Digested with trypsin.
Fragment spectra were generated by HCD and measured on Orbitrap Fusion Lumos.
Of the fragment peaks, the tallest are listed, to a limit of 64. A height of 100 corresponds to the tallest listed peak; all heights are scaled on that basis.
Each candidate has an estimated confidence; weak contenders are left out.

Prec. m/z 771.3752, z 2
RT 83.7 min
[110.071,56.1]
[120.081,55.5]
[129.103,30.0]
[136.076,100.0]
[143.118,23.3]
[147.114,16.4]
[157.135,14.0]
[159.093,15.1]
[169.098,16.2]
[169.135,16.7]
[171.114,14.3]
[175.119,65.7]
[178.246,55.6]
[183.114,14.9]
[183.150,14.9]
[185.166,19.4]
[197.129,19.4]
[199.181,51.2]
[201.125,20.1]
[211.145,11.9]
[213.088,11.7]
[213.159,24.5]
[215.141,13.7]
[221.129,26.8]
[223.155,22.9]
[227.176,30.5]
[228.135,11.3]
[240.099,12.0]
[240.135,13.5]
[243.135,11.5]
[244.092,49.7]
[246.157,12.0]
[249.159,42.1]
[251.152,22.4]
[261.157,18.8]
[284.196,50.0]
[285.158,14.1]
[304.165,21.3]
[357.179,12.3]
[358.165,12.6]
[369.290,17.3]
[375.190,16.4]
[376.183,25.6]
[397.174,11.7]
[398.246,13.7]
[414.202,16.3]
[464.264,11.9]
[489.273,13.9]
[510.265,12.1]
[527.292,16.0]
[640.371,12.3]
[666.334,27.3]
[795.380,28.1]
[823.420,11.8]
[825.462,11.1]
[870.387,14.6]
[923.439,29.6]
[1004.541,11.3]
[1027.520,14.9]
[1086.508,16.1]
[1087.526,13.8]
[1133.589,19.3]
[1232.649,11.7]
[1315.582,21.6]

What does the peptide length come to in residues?
13 amino acid residues.

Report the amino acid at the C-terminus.
Arginine, R.

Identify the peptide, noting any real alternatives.
LLDNYQEAMAFAR (confidence 99%)

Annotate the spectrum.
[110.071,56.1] [unknown]
[120.081,55.5] [imm(F)]
[129.103,30.0] [unknown]
[136.076,100.0] [imm(Y)]
[143.118,23.3] [unknown]
[147.114,16.4] [unknown]
[157.135,14.0] [unknown]
[159.093,15.1] [unknown]
[169.098,16.2] [unknown]
[169.135,16.7] [unknown]
[171.114,14.3] [unknown]
[175.119,65.7] [y1]
[178.246,55.6] [unknown]
[183.114,14.9] [unknown]
[183.150,14.9] [unknown]
[185.166,19.4] [unknown]
[197.129,19.4] [unknown]
[199.181,51.2] [a2]
[201.125,20.1] [unknown]
[211.145,11.9] [unknown]
[213.088,11.7] [unknown]
[213.159,24.5] [unknown]
[215.141,13.7] [unknown]
[221.129,26.8] [unknown]
[223.155,22.9] [unknown]
[227.176,30.5] [b2]
[228.135,11.3] [unknown]
[240.099,12.0] [unknown]
[240.135,13.5] [unknown]
[243.135,11.5] [unknown]
[244.092,49.7] [unknown]
[246.157,12.0] [y2]
[249.159,42.1] [unknown]
[251.152,22.4] [unknown]
[261.157,18.8] [unknown]
[284.196,50.0] [unknown]
[285.158,14.1] [unknown]
[304.165,21.3] [unknown]
[357.179,12.3] [unknown]
[358.165,12.6] [unknown]
[369.290,17.3] [unknown]
[375.190,16.4] [unknown]
[376.183,25.6] [unknown]
[397.174,11.7] [unknown]
[398.246,13.7] [unknown]
[414.202,16.3] [unknown]
[464.264,11.9] [y4]
[489.273,13.9] [unknown]
[510.265,12.1] [unknown]
[527.292,16.0] [unknown]
[640.371,12.3] [unknown]
[666.334,27.3] [y6]
[795.380,28.1] [y7]
[823.420,11.8] [unknown]
[825.462,11.1] [unknown]
[870.387,14.6] [unknown]
[923.439,29.6] [y8]
[1004.541,11.3] [unknown]
[1027.520,14.9] [unknown]
[1086.508,16.1] [y9]
[1087.526,13.8] [unknown]
[1133.589,19.3] [unknown]
[1232.649,11.7] [unknown]
[1315.582,21.6] [y11]

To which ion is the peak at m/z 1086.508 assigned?
The peak at m/z 1086.508 is the ion y9, which here means the last 9 residues (YQEAMAFAR), charge 1+.

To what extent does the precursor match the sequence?
The calculated m/z comes out at 771.3745, for an error of +0.9 ppm.

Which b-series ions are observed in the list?
b2.

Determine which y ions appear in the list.
y1, y2, y4, y6, y7, y8, y9 and y11.